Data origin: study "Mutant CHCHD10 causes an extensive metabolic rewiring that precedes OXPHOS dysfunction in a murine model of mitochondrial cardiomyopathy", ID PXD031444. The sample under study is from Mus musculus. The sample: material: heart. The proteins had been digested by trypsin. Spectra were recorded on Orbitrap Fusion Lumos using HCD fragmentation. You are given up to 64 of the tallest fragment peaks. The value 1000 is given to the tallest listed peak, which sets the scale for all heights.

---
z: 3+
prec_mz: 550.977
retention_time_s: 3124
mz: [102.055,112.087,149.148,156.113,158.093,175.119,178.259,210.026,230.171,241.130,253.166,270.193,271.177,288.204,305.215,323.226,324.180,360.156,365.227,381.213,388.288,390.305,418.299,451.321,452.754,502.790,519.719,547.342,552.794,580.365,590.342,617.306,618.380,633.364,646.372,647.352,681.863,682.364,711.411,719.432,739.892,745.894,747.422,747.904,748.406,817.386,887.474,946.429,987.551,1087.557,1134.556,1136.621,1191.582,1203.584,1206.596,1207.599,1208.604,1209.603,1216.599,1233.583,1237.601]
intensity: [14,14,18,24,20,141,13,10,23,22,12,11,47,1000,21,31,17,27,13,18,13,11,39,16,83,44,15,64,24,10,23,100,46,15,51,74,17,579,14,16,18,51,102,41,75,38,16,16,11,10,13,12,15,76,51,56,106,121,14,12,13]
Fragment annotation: 175.119 -> y1; 288.204 -> y2; 647.352 -> y5; 324.180 -> y5^2; 452.754 -> y7^2; 552.794 -> y9^2; 418.299 -> b1; 547.342 -> b2; 618.380 -> b3; 747.422 -> b4; 502.790 -> b6^2; 682.364 -> b9^2; 158.093 -> y1-NH3; 270.193 -> y2-H2O; 271.177 -> y2-NH3; 887.474 -> y7-NH3; 1087.557 -> y9-NH3; 1216.599 -> y10-NH3; 987.551 -> b6-NH3; 390.305 -> a1; 719.432 -> a4; 360.156 -> int. PFD; 102.055 -> E immonium; 112.087 -> R-NH3 immonium; 305.215 -> whole tag
Ranking:
  [+304.2071]-LEAQ[+0.9840]TRPFDIR: 99%
PTMs: a TMTpro tag on the N-terminus and deamidation on Q4
Stretches of unproven order: T5-R6, P7-D9